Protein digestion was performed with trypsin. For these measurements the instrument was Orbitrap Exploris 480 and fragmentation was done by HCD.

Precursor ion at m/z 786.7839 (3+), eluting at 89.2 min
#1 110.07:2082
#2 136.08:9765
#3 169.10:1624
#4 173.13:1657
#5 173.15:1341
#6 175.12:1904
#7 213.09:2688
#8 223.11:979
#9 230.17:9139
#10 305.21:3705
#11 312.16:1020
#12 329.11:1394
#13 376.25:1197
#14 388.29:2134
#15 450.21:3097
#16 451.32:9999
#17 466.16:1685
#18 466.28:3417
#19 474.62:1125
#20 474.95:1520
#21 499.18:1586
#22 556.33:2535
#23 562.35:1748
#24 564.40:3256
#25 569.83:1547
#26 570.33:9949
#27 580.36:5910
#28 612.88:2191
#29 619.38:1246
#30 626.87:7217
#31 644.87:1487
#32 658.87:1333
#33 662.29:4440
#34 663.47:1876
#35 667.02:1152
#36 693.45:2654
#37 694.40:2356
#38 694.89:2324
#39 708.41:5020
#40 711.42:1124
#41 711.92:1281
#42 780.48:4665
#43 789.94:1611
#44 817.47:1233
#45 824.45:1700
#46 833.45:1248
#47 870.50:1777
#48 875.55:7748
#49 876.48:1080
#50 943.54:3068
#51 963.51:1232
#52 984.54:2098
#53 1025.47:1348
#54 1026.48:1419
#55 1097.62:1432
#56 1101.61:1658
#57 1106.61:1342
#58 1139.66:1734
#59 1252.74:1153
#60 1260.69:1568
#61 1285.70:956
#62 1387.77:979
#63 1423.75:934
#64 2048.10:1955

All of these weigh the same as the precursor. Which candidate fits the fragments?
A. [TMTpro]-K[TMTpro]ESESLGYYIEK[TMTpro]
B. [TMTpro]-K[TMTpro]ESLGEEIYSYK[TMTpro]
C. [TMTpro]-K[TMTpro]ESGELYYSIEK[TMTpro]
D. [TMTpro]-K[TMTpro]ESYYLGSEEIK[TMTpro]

C ([TMTpro]-K[TMTpro]ESGELYYSIEK[TMTpro]). Matched fragment ions of the b and y series: 4 for A, 5 for B, 13 for C and 4 for D.

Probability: 99%
Peaks accounted for:
mz,ion
136.08,immonium Y
305.21,whole tag
451.32,y1
562.35,y2-H2O
570.33,b5 2+
580.36,y2
626.87,b6 2+
693.45,y3
708.41,b7 2+
780.48,y4
789.94,b8 2+
824.45,b9-H2O 2+
833.45,b9 2+
943.54,y5
1106.61,y6
1139.66,b5
1252.74,b6
Another precursor seems to contribute: [TMTpro]-LASQGDSISSQLGPIHPPPR (3+), giving y1 175.12, y4 466.28, y8 870.50, b6 876.48, b7 963.51, y12 1285.70